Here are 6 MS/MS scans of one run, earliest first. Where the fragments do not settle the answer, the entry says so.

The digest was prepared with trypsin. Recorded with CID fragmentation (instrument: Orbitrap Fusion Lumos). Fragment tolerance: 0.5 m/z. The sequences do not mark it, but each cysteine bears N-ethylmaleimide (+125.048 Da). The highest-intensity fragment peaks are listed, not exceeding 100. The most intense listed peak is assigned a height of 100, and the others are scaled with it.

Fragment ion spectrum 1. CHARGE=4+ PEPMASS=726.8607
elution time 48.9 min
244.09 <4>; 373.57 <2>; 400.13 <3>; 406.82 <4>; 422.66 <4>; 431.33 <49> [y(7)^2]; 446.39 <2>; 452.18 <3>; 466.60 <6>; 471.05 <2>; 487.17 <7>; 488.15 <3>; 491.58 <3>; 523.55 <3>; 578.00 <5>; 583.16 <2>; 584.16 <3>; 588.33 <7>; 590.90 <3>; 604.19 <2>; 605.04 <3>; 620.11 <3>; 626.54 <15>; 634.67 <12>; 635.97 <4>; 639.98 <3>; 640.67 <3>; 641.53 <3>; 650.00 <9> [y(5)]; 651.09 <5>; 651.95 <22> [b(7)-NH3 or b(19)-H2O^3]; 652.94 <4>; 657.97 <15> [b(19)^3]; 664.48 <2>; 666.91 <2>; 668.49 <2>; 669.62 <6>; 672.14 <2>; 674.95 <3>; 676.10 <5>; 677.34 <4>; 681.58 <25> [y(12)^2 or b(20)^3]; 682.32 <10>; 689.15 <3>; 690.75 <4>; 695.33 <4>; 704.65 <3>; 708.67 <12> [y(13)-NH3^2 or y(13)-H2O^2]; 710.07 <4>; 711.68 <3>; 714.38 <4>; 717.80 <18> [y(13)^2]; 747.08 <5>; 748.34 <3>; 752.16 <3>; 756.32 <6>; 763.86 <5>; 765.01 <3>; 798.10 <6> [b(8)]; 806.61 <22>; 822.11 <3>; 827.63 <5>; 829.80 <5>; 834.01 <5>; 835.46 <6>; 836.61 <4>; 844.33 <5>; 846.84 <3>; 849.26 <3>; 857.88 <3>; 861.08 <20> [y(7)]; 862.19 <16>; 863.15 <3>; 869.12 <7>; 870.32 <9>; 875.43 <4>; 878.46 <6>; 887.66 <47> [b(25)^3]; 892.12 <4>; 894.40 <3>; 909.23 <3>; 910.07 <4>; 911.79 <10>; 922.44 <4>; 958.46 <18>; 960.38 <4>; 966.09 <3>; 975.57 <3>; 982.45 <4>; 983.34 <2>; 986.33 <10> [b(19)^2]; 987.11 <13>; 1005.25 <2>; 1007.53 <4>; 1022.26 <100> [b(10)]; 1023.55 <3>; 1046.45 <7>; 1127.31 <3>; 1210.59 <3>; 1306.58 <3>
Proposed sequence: ITNAGVLESHPHDVAITSEAPNYSRPQ at M+1 (possible); or ITNAGVLESHPHDVAITSEAPN[+0.9840]YSRPQ (unlikely); or ITN[+0.9840]AGVLESHPHDVAITSEAPNYSRPQ (unlikely)
The extra dalton could be deamidation or an isotope peak.
Observed mass: 2903.414 Da (M+1 peak)

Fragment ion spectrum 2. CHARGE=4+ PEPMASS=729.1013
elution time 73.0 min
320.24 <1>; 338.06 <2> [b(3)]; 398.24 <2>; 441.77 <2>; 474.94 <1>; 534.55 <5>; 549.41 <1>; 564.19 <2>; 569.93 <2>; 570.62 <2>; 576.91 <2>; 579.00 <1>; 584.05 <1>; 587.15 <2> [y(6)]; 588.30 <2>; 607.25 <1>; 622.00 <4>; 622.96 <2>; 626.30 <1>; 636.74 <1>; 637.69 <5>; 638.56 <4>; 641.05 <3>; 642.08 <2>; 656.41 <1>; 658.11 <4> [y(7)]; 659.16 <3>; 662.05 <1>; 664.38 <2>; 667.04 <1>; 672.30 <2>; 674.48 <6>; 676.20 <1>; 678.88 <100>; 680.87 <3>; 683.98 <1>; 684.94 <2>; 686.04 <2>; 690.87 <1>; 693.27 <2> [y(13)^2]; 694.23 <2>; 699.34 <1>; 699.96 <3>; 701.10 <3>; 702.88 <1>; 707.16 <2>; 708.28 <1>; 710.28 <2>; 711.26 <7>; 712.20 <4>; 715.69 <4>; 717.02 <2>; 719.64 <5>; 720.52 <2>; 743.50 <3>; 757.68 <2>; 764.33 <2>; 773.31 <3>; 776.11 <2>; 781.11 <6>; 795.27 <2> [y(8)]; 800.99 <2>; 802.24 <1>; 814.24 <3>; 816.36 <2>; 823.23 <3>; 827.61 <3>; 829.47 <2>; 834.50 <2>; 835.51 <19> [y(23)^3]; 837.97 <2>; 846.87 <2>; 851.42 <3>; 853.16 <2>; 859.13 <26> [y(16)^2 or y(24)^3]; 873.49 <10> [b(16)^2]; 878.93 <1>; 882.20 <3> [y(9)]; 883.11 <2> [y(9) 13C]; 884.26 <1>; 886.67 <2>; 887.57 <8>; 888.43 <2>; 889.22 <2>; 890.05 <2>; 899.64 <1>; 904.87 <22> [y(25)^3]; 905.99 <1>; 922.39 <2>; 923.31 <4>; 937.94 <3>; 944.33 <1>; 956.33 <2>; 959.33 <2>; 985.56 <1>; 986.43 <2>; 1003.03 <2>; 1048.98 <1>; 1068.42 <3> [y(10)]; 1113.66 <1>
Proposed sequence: SIHAYIMGEHGDSEFAVWSHANVAGVK at M+1 (confident)
Bonds covered: 10 of 26 | Observed mass: 2912.376 Da (M+1 peak)

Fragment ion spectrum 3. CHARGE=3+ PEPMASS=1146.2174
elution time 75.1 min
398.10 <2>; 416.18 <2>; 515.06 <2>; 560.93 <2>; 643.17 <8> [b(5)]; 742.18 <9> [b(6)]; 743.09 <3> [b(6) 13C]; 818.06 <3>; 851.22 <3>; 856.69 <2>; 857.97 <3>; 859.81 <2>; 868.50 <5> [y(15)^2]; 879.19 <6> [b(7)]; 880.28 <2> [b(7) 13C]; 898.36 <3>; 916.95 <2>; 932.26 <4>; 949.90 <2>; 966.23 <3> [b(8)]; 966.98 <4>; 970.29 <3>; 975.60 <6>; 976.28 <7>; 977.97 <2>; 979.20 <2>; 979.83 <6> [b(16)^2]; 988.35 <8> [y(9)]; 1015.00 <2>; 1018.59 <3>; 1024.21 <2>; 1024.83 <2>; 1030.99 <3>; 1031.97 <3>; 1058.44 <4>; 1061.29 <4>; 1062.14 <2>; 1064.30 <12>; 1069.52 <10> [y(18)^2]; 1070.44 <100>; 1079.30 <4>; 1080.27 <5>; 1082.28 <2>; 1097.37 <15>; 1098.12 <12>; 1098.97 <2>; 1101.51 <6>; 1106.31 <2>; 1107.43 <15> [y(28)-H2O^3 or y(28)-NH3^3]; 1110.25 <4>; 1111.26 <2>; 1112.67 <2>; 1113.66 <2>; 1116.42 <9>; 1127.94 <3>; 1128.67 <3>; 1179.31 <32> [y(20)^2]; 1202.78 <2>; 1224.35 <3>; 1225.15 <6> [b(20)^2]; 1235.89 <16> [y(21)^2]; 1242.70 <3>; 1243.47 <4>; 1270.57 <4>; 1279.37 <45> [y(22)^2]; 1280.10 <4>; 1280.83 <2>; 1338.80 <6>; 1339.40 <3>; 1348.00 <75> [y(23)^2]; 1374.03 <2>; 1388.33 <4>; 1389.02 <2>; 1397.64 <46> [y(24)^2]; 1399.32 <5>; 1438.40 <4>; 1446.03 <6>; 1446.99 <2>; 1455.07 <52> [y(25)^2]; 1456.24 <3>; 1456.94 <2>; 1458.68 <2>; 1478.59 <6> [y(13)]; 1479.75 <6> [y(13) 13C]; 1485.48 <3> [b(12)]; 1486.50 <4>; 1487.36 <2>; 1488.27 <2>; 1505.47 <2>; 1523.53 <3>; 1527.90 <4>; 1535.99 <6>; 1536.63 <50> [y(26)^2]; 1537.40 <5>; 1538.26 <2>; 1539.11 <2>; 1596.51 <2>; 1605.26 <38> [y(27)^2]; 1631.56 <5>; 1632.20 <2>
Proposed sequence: VQHYDVHSLYGWSQ[+0.9840]TRPTYEAVQEVTGER (likely); or VQHYDVHSLYGWSQTRPTYEAVQEVTGER at M+1 (unlikely)
The extra dalton could be deamidation or an isotope peak.
Protein: Sucrase-isomaltase, intestinal (Mgam, A0A571BF69) | Observed mass: 3435.630 Da

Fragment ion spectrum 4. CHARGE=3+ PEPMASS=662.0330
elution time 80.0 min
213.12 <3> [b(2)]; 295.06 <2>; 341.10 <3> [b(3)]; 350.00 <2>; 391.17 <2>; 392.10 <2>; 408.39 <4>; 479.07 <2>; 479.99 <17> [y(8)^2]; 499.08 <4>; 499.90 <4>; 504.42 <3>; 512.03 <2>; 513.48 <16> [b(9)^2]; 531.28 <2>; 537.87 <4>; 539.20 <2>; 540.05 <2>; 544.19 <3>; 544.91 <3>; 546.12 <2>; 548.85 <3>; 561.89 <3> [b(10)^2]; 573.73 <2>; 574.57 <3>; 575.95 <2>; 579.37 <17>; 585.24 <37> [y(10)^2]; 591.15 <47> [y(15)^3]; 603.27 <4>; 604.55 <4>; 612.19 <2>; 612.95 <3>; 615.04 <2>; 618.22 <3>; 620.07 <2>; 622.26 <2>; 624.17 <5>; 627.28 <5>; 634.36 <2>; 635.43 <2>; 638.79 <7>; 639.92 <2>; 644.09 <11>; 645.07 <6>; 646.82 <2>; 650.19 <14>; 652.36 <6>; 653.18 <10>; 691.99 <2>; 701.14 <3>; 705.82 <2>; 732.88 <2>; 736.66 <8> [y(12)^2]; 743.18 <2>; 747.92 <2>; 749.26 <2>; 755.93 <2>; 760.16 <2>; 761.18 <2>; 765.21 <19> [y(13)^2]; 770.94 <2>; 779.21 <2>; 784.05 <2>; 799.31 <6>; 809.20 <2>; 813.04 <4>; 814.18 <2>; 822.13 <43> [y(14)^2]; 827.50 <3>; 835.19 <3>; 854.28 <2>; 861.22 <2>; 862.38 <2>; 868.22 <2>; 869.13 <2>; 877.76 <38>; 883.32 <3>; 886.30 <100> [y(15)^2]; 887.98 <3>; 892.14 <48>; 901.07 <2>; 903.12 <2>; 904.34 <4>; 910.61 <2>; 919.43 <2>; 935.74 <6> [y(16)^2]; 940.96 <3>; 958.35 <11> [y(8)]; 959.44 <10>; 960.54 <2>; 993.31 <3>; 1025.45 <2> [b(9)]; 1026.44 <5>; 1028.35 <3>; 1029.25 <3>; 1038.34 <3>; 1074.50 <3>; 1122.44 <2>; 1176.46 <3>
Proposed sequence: LVQNGFRPLPTWQDALK at M+1 (confident)
Bonds covered: 8 of 16 | Observed mass: 1983.077 Da (M+1 peak)

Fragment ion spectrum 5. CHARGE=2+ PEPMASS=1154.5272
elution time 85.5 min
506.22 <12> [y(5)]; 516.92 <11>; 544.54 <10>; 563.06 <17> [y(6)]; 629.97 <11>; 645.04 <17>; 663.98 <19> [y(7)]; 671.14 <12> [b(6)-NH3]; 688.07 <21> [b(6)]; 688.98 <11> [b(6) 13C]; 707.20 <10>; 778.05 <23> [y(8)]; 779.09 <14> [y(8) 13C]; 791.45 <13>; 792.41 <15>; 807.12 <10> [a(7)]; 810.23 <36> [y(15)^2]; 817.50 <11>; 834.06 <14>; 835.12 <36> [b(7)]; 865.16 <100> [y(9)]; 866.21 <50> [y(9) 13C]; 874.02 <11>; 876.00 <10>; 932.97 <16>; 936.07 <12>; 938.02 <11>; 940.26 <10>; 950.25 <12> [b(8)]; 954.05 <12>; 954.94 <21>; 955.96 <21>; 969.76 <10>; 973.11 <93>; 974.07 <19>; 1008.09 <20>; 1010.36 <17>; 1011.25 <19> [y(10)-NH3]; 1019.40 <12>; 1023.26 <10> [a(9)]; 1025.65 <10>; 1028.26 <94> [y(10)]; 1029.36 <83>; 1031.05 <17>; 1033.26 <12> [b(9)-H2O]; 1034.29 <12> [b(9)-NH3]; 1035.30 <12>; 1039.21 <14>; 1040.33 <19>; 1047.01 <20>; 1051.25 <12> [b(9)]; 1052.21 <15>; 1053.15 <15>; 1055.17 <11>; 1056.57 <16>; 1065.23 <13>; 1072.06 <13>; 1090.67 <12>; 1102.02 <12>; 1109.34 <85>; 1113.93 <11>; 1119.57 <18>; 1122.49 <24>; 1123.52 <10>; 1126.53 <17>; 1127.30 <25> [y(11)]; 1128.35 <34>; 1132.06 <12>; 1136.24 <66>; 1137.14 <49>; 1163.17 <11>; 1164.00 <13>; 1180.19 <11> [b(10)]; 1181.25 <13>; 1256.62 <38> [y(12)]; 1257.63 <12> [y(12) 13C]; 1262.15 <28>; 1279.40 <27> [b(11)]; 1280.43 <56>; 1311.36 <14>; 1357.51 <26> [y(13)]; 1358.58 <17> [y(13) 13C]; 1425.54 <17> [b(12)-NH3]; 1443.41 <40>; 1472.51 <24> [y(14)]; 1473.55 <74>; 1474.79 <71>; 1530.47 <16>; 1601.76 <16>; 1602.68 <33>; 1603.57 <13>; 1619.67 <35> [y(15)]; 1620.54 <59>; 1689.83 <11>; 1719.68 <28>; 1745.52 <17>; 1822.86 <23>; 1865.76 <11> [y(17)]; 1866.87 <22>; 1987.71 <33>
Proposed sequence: DINVM[+15.9949]VFDTEVYSNTGGQSSK at M+1 (probable)
Bonds covered: 12 of 20 | Observed mass: 2307.040 Da (M+1 peak)

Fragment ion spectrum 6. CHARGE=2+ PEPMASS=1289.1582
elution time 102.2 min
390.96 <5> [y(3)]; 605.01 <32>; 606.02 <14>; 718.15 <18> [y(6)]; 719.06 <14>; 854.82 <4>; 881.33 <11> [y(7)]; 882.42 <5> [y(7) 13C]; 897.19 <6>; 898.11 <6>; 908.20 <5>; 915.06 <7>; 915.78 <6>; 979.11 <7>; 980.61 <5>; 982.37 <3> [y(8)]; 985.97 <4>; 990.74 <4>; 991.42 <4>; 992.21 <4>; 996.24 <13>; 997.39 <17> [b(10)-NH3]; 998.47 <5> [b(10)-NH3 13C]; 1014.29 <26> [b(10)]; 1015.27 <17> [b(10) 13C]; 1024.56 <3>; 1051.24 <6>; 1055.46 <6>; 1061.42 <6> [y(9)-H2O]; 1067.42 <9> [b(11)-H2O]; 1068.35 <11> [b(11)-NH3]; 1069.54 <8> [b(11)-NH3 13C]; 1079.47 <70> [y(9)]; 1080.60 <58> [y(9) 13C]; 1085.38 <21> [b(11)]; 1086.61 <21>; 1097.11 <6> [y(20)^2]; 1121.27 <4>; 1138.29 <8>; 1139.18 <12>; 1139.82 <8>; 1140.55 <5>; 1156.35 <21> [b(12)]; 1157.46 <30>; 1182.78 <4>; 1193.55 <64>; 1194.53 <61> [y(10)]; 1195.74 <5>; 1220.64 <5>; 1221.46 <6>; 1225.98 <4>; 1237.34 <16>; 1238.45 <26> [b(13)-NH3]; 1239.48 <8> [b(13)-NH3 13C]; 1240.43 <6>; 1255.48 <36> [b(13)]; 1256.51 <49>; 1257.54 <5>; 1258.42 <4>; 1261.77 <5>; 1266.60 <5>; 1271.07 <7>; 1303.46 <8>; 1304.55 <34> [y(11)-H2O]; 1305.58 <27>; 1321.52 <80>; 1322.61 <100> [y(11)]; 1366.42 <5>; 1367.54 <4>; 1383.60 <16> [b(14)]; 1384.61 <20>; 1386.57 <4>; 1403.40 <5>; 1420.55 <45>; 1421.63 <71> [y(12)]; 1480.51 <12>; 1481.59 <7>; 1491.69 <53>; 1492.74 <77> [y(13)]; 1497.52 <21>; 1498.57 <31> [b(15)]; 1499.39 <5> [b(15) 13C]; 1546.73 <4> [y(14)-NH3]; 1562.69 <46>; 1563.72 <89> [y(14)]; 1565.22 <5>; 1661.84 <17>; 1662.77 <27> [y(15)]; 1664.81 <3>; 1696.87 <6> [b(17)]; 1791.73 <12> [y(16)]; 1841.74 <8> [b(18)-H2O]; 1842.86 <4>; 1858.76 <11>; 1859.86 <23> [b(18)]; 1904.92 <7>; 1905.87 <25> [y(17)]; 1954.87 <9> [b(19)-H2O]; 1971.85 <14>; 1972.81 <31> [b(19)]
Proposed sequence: AAELSSLNEVAAVQN[+0.9840]PTYITLDEK (possible); or AAELSSLNEVAAVQ[+0.9840]NPTYITLDEK (unlikely); or AAELSSLN[+0.9840]EVAAVQNPTYITLDEK (unlikely)
Observed mass: 2576.302 Da